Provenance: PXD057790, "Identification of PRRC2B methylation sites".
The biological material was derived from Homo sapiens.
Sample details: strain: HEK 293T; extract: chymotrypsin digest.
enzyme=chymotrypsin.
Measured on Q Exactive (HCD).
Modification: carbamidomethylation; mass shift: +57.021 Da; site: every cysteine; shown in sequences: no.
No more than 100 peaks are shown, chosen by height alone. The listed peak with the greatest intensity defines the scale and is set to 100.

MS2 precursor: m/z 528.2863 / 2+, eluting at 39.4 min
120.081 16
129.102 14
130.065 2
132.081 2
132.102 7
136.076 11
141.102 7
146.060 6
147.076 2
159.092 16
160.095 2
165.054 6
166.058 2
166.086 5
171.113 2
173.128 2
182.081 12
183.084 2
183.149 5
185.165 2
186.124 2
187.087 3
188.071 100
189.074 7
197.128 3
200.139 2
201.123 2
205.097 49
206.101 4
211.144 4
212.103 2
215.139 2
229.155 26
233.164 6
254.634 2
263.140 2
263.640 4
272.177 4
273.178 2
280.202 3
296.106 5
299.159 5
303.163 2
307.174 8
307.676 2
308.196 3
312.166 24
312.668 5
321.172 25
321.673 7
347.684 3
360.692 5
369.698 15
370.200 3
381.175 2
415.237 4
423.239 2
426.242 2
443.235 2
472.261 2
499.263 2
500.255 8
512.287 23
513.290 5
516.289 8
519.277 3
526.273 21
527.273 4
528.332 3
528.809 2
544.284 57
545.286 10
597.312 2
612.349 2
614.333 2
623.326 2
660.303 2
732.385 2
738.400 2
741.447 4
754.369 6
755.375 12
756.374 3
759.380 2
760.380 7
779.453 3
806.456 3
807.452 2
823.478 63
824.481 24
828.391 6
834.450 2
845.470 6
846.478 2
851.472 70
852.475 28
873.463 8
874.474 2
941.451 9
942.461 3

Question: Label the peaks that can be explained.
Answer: {"205.10": "y1", "415.24": "y3", "512.29": "y4", "443.24": "b4", "544.28": "b5", "321.17": "b6(2+)", "369.70": "b7(2+)", "851.47": "b8", "426.24": "b8(2+)", "187.09": "y1-H2O", "526.27": "b5-H2O", "263.64": "b5-H2O(2+)", "623.33": "b6-H2O", "312.17": "b6-H2O(2+)", "360.69": "b7-H2O(2+)", "834.45": "b8-NH3", "516.29": "a5", "823.48": "a8", "519.28": "precursor-H2O(2+)", "183.15": "int(PI-CO)", "211.14": "int(PI)", "308.20": "int(PPI)", "159.09": "W immonium", "160.10": "W immonium isotope", "206.10": "y1 isotope", "312.67": "b6-H2O(2+) isotope", "321.67": "b6(2+) isotope", "370.20": "b7(2+) isotope", "513.29": "y4 isotope", "527.27": "b5-H2O isotope", "545.29": "b5 isotope", "824.48": "a8 isotope", "852.48": "b8 isotope"}

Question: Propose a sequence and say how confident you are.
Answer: RQGTTPPIW
Posterior probability: 0.99

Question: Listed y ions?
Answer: y1, y3 and y4.

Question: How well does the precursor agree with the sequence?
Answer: A theoretical m/z of 528.2853 puts the error at +2.0 ppm.

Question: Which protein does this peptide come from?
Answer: Double-stranded RNA-specific adenosine deaminase (ADAR, P55265), residues 345 to 353.

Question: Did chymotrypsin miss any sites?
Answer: No missed sites.